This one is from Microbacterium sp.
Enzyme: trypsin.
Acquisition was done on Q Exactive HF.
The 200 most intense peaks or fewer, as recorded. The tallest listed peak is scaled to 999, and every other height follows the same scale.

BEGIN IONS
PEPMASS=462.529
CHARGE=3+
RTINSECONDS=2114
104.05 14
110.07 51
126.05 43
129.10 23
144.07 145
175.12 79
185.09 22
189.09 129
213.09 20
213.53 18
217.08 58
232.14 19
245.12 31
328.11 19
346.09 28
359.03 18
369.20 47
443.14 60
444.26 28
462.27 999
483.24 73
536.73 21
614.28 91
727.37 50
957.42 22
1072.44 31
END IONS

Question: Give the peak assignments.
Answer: imm M 104.05, imm H 110.07, y1 175.12, internal-PD-CO 185.09, a2 189.09, internal-PD 213.09, b2 217.08, y2 232.14, internal-PDD 328.11, internal-DDD 346.09, y3 369.20, internal-PDDD 443.14, y4 483.24, y9²⁺ 536.73, y5 614.28, y6 727.37, y8 957.42, y9 1072.44

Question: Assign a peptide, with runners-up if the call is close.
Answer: DTPDDDIMNHGR 99%